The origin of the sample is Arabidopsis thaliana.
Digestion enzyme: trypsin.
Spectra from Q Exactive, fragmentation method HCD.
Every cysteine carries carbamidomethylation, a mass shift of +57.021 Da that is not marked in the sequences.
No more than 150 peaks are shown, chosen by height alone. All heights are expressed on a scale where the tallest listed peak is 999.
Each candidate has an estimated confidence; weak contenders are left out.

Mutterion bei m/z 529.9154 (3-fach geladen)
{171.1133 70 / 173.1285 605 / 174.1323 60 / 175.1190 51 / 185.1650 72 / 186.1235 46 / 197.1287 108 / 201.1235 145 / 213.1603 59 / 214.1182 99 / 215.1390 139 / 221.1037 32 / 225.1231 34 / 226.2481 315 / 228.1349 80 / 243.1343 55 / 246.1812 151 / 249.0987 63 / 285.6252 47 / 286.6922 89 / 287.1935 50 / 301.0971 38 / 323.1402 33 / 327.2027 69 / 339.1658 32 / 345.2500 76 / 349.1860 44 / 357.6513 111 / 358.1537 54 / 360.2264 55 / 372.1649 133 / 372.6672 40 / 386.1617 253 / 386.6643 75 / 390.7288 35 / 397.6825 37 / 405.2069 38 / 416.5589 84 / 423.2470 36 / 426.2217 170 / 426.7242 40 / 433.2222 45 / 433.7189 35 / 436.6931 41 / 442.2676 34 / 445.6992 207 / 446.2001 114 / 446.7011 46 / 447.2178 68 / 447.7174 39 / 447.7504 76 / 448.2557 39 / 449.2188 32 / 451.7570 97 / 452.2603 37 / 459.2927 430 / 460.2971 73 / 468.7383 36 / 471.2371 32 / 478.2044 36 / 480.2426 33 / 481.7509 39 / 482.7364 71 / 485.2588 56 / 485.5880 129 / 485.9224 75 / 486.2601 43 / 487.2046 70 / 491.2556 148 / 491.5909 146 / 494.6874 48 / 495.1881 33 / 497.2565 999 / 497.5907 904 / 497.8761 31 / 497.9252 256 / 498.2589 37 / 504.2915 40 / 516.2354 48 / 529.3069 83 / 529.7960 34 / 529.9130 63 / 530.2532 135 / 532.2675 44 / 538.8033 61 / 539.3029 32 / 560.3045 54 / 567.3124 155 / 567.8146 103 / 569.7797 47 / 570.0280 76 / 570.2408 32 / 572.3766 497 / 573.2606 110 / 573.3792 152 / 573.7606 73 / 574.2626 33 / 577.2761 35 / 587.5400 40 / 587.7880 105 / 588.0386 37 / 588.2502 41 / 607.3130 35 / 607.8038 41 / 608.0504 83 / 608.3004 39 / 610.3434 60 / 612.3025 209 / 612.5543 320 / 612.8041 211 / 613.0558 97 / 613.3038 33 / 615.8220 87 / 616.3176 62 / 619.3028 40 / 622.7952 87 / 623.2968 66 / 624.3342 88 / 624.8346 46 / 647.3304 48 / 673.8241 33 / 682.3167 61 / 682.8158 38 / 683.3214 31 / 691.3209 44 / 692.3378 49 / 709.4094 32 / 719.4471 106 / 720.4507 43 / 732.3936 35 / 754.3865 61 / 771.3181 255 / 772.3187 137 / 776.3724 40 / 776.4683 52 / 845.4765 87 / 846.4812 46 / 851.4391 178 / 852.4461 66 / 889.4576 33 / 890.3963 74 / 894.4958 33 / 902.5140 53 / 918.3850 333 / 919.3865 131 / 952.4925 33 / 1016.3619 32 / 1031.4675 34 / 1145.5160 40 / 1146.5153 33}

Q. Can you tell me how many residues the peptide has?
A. Length: 14 residues.

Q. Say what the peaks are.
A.
- y3(2+), 173.1285
- internal-NV-CO, 186.1235
- internal-NV, 214.1182
- a2, 221.1037
- internal-IN, 228.1349
- y2, 246.1812
- b2, 249.0987
- b5-H2O(2+), 285.6252
- y5(2+), 286.6922
- y5(2+) M+1, 287.1935
- b6(2+), 323.1402
- internal-INV, 327.2027
- y3, 345.2500
- b7-H3PO4(2+), 357.6513
- b7-H3PO4(2+) M+1, 358.1537
- y6(2+), 360.2264
- b3, 386.1617
- y8-H3PO4(2+), 423.2470
- y4-NH3, 442.2676
- y12(3+), 447.2178
- y9-H3PO4(2+), 451.7570
- y9-H3PO4(2+) M+1, 452.2603
- y4, 459.2927
- y4 M+1, 460.2971
- b4, 487.2046
- p-H3PO4(3+), 497.2565
- p-H3PO4(3+) M+1, 497.5907
- p-H3PO4(3+) M+2, 497.9252
- p-H3PO4(3+) M+3, 498.2589
- b10-H3PO4(2+), 516.2354
- p(3+), 529.9130
- b5-H2O, 570.2408
- y5, 572.3766
- b11-H3PO4(2+), 573.2606
- y5 M+1, 573.3792
- b11-H3PO4(2+) M+1, 573.7606
- b11-H3PO4(2+) M+2, 574.2626
- b5, 588.2502
- b12-H3PO4(2+), 622.7952
- b12-H3PO4(2+) M+1, 623.2968
- y6, 719.4471
- y6 M+1, 720.4507
- b8-H3PO4, 771.3181
- b8-H3PO4 M+1, 772.3187
- y7, 776.4683
- y9-H3PO4, 902.5140
- b9-H3PO4, 918.3850
- b9-H3PO4 M+1, 919.3865
- b9, 1016.3619
- b10-H3PO4, 1031.4675
- b11-H3PO4, 1145.5160
- b11-H3PO4 M+1, 1146.5153

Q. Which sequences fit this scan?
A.
* [-17.0265]-QHHTTGS[+79.9663]GFINVVK - 0.98